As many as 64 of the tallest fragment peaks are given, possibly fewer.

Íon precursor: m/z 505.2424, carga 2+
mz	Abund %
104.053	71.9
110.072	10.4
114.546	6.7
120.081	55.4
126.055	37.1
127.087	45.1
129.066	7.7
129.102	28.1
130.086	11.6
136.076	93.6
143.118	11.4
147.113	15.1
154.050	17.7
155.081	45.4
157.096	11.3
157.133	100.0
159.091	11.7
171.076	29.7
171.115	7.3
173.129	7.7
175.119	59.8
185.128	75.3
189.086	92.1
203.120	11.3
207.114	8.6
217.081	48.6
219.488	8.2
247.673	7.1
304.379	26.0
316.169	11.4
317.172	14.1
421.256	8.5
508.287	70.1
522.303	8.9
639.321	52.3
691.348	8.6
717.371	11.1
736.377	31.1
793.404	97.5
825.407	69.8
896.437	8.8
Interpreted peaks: {"175.119": "y1", "508.287": "y4", "639.321": "y5", "736.377": "y6", "793.404": "y7", "217.081": "b2", "189.086": "a2", "127.087": "int GP-CO", "155.081": "int GP", "104.053": "immonium M", "136.076": "immonium Y"}
Proposed sequence: SEGPMGLYR
Posterior probability: 0.99
Next best: -
Mods: none | Monoisotopic mass: 1008.4699 Da | Error: +0.4 ppm | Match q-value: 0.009 | From protein: Uncharacterized protein (PCOR1329_LOCUS14853, A0ABN9QTS4) | Location: 159-167

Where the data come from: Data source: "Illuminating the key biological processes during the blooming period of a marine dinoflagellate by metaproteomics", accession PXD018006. organism=Prorocentrum donghaiense. Recorded for this sample: material: cells (field phytoplankton); setting: coastal sea, dinoflagellate bloom area; extract: tryptic peptides, high-pH reversed-phase fraction. Protein digestion was performed with trypsin. MS instrument: Q Exactive HF | fragmentation: HCD.